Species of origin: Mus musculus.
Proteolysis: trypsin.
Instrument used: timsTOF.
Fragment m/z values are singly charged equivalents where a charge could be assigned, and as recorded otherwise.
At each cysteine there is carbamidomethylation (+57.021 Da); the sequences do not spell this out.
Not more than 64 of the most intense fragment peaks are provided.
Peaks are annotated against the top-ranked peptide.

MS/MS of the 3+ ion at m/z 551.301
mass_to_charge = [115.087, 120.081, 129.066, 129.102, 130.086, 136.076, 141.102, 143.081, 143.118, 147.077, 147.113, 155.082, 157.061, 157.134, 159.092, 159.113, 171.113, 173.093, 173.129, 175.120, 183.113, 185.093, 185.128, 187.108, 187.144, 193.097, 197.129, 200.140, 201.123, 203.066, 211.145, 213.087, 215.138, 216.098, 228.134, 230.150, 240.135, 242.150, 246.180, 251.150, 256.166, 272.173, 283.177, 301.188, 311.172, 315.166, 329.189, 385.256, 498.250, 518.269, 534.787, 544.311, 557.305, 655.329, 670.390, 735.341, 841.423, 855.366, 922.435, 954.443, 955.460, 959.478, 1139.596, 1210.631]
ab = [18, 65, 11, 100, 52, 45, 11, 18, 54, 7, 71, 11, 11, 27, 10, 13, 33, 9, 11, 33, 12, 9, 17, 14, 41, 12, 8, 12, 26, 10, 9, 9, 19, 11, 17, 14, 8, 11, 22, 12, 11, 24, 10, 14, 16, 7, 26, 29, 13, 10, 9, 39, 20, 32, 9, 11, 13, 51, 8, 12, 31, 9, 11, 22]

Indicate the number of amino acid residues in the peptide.
Peptide length = 16 residues.

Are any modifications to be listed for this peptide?
No modifications to list.

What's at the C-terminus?
R (arginine).

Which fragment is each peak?
a2 = 143.12, y1 = 175.12, b2 = 171.11, y5 = 655.33, y11 = 1210.63, b3 = 228.13, b4-H2O = 311.17, y7 = 841.42, a3 = 200.14, y10 = 1139.60, int IAA = 256.17, int GGT = 216.10, y4 = 518.27, y9++ = 534.79, int INS = 315.17

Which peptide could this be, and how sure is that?
LGGTIAAINSVHQNTR
Probability correct: 0.99

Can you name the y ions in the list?
y1, y4, y5, y7, y9, y10 and y11.

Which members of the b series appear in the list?
b2 and b3.